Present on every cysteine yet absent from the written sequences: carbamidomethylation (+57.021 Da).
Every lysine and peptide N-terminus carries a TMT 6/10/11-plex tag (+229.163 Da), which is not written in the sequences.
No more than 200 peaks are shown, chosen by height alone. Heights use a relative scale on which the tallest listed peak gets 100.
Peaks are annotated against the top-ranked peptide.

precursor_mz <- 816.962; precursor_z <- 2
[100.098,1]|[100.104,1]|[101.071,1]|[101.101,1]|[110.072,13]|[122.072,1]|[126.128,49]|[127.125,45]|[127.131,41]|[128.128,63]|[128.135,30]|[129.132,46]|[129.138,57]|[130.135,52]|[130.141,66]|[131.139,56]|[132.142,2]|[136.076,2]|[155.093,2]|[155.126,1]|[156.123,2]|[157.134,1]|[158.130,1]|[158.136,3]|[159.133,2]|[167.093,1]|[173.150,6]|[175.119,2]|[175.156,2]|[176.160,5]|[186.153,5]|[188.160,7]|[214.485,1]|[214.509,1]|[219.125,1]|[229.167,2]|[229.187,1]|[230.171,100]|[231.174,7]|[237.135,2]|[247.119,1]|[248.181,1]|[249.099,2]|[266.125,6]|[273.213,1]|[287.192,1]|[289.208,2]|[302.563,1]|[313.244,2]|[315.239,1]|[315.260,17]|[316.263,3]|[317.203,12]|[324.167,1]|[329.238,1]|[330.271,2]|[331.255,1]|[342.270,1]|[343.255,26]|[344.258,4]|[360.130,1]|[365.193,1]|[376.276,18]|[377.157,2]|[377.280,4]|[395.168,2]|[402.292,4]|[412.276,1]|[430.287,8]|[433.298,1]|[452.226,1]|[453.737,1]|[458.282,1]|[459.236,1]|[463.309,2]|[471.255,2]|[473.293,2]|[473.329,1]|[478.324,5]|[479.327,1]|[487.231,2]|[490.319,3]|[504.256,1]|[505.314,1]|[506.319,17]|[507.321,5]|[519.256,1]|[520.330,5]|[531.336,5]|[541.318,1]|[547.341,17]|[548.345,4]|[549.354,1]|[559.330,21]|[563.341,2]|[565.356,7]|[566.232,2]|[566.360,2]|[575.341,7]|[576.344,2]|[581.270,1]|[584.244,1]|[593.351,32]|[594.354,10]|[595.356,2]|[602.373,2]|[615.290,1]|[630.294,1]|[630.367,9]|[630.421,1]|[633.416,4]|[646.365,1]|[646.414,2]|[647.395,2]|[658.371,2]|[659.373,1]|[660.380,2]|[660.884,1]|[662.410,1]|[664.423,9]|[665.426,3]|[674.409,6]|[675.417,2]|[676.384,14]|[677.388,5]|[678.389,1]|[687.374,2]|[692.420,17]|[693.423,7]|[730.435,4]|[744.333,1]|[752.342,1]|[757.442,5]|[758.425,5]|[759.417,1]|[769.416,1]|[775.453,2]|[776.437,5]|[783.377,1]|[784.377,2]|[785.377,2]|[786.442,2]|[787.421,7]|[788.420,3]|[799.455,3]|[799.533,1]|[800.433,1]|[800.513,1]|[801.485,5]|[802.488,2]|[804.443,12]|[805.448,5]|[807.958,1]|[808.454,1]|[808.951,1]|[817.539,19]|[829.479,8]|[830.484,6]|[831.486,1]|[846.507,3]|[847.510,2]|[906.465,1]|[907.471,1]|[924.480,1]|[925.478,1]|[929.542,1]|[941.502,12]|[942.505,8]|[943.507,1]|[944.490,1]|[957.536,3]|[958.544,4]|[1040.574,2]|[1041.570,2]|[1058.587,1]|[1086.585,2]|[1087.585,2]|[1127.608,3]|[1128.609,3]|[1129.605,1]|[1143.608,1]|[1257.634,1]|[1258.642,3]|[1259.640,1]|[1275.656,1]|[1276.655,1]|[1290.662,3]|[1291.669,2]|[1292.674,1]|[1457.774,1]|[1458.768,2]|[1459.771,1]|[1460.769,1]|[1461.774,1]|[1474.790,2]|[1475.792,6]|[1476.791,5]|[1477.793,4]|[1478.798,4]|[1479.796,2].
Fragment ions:
- 376.28: y1
- 490.32: y2
- 547.34: y3
- 676.38: y4
- 804.44: y5
- 941.50: y6
- 471.26: y6++
- 1040.57: y7
- 1127.61: y8
- 1290.66: y9
- 343.26: b1
- 506.32: b2
- 593.35: b3
- 692.42: b4
- 829.48: b5
- 957.54: b6
- 1086.59: b7
- 1143.61: b8
- 1257.63: b9
- 473.29: y2-NH3
- 658.37: y4-H2O
- 787.42: y5-NH3
- 924.48: y6-NH3
- 575.34: b3-H2O
- 674.41: b4-H2O
- 315.26: a1
- 478.32: a2
- 565.36: a3
- 664.42: a4
- 801.49: a5
- 929.54: a6
- 1058.59: a7
- 807.96: p-H2O++
- 237.14: int VH
- 266.13: int HQ
- 324.17: int SVH
- 365.19: int VHQ
- 377.16: int HQE-H2O
- 395.17: int HQE
- 452.23: int SVHQ
- 487.23: int YSVH
- 101.07: Imm-Q
- 110.07: Imm-H
- 136.08: Imm-Y
- 230.17: whole tag
- 126.13: reporter ion
- 127.13: reporter ion
- 127.13: reporter ion
- 128.13: reporter ion
- 128.14: reporter ion
- 129.13: reporter ion
- 129.14: reporter ion
- 130.14: reporter ion
- 130.14: reporter ion
- 131.14: reporter ion
- 132.14: reporter ion isotope
- 231.17: whole tag isotope
- 316.26: a1 isotope
- 344.26: b1 isotope
- 377.28: y1 isotope
- 479.33: a2 isotope
- 507.32: b2 isotope
- 548.35: y3 isotope
- 566.36: a3 isotope
- 576.34: b3-H2O isotope
- 594.35: b3 isotope
- 595.36: b3 2nd isotope
- 659.37: y4-H2O isotope
- 665.43: a4 isotope
- 675.42: b4-H2O isotope
- 677.39: y4 isotope
- 678.39: y4 2nd isotope
- 693.42: b4 isotope
- 788.42: y5-NH3 isotope
- 802.49: a5 isotope
- 805.45: y5 isotope
- 808.45: p-H2O++ isotope
- 830.48: b5 isotope
- 831.49: b5 2nd isotope
- 925.48: y6-NH3 isotope
- 942.51: y6 isotope
- 943.51: y6 2nd isotope
- 958.54: b6 isotope
- 1041.57: y7 isotope
- 1087.59: b7 isotope
- 1128.61: y8 isotope
- 1129.61: y8 2nd isotope
- 1291.67: y9 isotope
- 1292.67: y9 2nd isotope
Sequences that fit:
1) LYSVHQEGNK - 99%
Modifications: only the fixed ones | Calculated mass: 1631.9037 Da | Bond coverage: 9 of 9 | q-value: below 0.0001 | Measured neutral mass: 1631.909 Da | Residues the ladder does not order: none

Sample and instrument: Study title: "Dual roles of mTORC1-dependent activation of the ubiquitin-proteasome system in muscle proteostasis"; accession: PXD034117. The sample is from Mus musculus. Sample details: material: skeletal muscle. Protein digestion was performed with trypsin. Spectra were acquired on Q Exactive HF.